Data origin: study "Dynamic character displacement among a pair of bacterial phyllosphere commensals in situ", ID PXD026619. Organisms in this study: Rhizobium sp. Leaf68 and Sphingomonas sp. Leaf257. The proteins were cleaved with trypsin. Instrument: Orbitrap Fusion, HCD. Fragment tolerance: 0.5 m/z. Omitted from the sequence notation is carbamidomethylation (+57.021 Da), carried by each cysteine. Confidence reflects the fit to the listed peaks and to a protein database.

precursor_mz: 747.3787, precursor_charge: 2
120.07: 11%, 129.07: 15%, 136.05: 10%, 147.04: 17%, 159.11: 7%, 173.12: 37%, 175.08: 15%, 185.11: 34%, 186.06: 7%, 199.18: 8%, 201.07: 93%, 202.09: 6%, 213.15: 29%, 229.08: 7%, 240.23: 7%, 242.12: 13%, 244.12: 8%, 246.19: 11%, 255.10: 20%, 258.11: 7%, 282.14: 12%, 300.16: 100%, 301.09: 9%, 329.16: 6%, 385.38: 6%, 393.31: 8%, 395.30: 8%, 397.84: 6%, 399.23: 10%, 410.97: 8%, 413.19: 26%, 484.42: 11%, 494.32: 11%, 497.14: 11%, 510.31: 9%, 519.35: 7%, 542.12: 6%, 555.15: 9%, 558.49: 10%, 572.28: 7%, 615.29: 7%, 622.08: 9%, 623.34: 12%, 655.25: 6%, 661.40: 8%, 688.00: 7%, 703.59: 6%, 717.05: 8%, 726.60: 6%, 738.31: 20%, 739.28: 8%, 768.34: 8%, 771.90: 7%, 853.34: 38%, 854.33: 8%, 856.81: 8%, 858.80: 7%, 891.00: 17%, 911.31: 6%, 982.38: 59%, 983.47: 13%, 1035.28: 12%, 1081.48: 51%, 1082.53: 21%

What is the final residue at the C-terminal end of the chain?
R (arginine).

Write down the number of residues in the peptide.
13 residues.

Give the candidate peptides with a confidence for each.
SLVIVEDDETFAR (99%)

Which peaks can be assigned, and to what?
{"imm F": 120.07, "a2": 173.12, "y1": 175.08, "b2": 201.07, "y2-NH3": 229.08, "y2": 246.19, "b3-H2O": 282.14, "b3": 300.16, "a4": 385.38, "y3": 393.31, "b4-H2O": 395.30, "b4": 413.19, "a5": 484.42, "b5-H2O or y4": 494.32, "y5": 623.34, "y7": 853.34, "y7 isotope": 854.33, "y8": 982.38, "y8 isotope": 983.47, "y9": 1081.48, "y9 isotope": 1082.53}

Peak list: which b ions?
b2, b3 and b4.

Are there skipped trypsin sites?
None present.

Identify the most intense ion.
Ion b3 is the peak at m/z 300.16: the first 3 residues (SLV), charge 1+.

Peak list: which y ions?
y1, y2, y3, y5, y7, y8 and y9.